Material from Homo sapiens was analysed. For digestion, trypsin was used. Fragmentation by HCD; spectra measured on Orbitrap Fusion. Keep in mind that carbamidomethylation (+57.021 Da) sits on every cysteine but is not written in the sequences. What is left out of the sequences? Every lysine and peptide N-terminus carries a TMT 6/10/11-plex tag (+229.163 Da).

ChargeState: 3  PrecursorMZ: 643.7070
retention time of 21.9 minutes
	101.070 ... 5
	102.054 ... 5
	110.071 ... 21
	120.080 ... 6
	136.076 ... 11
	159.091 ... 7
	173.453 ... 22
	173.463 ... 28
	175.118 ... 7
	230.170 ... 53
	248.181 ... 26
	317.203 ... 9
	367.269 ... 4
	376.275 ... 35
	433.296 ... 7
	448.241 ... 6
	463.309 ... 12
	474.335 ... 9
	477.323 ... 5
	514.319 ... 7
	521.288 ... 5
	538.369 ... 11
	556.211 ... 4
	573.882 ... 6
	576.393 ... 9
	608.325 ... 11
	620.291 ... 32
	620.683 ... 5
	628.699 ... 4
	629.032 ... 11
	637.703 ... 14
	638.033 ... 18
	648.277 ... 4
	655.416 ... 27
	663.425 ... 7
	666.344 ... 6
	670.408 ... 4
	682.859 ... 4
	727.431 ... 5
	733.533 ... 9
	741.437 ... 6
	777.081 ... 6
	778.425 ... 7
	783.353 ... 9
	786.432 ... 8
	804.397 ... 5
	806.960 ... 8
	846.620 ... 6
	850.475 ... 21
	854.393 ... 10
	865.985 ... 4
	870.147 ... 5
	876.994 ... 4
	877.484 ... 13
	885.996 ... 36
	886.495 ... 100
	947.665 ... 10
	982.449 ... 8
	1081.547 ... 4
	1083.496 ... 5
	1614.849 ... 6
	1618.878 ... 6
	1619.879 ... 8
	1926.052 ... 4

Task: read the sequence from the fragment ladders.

The precursor has m/z 643.7070 and charge 3+, which gives a neutral mass of 1928.099 Da.

From the C-terminus, the y series, with water plus one proton (19.018) as its origin:
y1 376.275: +357.257 = K(+229.16)
y2 733.533: +357.258 = K(+229.16)
y3 846.620: +113.087 = L/I
y4 947.665: +101.045 = T
From the last y ion up to MH+: 981.44 = a stretch that the mass alone does not identify

In the b series, reading runs from the N-terminus and begins at a proton (1.007):
b1 317.203: +316.196 = S with the terminal +229.16
b2 448.241: +131.038 = M
b4 620.291: +172.050 = a gap (could be D + G, in either order)
b5 783.353: +163.062 = Y
b6 854.393: +71.040 = A
b7 982.449: +128.056 = Q
b8 1083.496: +101.047 = T
The whole peptide (MH+ - H2O) lies 827.60 above the last b ion, matching a stretch that the mass alone does not identify

Reading, N- to C-terminus: SM[gap 172.050]YAQTLKK (unresolved stretches are given as masses). Read L as L or I.

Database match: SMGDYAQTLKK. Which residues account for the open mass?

GD weighs 172.048, for the gap of 172.050.
Its calculated mass is 1928.101 Da, and the precursor gives 1928.099.

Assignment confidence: 99%
Identified fragments: imm(Q) = 101.070; imm(Y) = 136.076; tag ion = 230.170; b1 = 317.203; y2^2 = 367.269; y1 = 376.275; b2 = 448.241; y4^2 = 474.335; y5^2 = 538.369; y6^2 = 573.882; b4 = 620.291; precursor-18^3 = 637.703; precursor-17^3 = 638.033; y7^2 = 655.416; y2 = 733.533; y9^2 = 741.437; b5 = 783.353; y10^2 = 806.960; y3 = 846.620; b6 = 854.393; y4 = 947.665; b7 = 982.449; b8 = 1083.496